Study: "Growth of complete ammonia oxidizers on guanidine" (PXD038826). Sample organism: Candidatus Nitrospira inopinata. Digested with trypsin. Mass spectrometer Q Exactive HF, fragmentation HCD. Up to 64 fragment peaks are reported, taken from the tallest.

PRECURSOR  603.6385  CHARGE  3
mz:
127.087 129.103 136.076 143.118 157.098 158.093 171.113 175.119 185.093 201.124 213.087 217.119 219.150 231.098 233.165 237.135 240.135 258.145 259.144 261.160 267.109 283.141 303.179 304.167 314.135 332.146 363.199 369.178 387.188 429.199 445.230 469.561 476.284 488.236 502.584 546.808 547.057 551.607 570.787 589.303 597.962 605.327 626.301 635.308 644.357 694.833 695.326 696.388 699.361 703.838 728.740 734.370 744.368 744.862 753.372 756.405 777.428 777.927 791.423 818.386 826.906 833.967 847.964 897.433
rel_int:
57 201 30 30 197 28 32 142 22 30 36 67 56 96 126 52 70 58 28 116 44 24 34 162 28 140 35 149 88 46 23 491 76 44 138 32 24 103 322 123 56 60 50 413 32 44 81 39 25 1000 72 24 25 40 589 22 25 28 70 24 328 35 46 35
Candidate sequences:
- [Carbamyl]-LFVHESRYEELTSR, good
Modified residues: carbamylation on the N-terminus
Formula: C79H121N23O26
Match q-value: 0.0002
Protein match: aldehyde dehydrogenase (NAD(+)) (NITINOP_2690, A0A0S4KWV5)
Precursor neutral mass: 1807.894 Da
Peaks accounted for: {"175.119": "y1", "363.199": "y3", "476.284": "y4", "605.327": "y5", "734.370": "y6", "897.433": "y7", "570.787": "y9^2", "635.308": "y10^2", "703.838": "y11^2", "469.561": "y11^3", "753.372": "y12^2", "502.584": "y12^3", "826.906": "y13^2", "551.607": "y13^3", "157.098": "b1", "304.167": "b2", "158.093": "y1-NH3", "626.301": "y10-H2O^2", "694.833": "y11-H2O^2", "695.326": "y11-NH3^2", "744.368": "y12-H2O^2", "744.862": "y12-NH3^2", "818.386": "y13-NH3^2", "129.103": "a1", "597.962": "prec-NH3^3", "237.135": "int(VH)", "267.109": "int(HE)", "136.076": "imm Y"}